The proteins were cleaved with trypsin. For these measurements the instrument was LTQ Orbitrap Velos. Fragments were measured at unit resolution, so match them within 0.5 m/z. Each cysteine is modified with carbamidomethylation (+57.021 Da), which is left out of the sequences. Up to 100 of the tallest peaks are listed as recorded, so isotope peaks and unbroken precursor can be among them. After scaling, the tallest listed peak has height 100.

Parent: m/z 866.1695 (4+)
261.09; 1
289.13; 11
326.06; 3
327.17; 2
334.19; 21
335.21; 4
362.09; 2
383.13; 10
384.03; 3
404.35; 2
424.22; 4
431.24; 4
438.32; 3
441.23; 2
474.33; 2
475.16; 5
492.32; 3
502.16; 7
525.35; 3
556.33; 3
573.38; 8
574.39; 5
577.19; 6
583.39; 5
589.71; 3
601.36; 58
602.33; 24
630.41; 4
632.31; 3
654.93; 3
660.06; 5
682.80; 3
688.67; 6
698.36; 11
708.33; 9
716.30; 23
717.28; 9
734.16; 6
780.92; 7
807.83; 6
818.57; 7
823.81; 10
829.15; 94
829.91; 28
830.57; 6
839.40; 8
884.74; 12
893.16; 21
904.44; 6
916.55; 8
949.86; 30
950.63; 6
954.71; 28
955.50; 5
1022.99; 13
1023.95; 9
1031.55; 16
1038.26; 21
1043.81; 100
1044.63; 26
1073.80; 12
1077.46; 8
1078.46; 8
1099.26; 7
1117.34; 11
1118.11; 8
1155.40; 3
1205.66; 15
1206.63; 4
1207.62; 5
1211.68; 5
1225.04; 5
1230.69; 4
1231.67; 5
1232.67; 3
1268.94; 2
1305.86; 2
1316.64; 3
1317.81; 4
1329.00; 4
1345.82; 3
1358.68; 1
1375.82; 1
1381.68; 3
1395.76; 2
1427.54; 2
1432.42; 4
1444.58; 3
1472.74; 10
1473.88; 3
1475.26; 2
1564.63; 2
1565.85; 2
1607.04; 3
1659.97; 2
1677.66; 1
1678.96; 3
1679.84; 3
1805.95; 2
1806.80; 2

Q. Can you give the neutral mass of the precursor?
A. Result 3460.649 Da; calc: (m/z − 1.00728) × 4.

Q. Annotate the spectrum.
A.
475.16  y(4)
904.44  y(7)
660.06  y(11) 2+
829.15  y(14) 2+
893.16  y(15) 2+
949.86  y(16) 2+
1022.99  y(17) 2+
1073.80  y(18) 2+
1117.34  y(19) 2+
954.71  y(25) 3+
1043.81  y(28) 3+
334.19  b(3)
431.24  b(4)
502.16  b(5)
601.36  b(6)
1316.64  b(13)
1564.63  b(15)
839.40  b(16) 2+
1805.95  b(17)
583.39  b(6)-H2O
698.36  b(7)-H2O
716.30  b(7) or y(18) 3+
602.33  b(6) 13C
1806.80  b(17) 13C

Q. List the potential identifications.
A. GIYPAVDPLDSTSTM(+15.99)LQPQIVGEEHYETAQR
Certainty: 0.99

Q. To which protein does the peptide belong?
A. ATP synthase subunit beta, chloroplastic (atpB, A4GYR7, Populus trichocarpa), residues 360 to 390 (shared; other genes: 6).

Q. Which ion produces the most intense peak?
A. The signal at m/z 1043.81 corresponds to y(28) 3+, namely the last 28 residues (PAVDPLDSTSTMLQPQIVGEEHYETAQR), charge 3+.

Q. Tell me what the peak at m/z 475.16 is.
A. You are looking at y(4) at m/z 475.16, which corresponds to the last 4 residues (TAQR), charge 1+.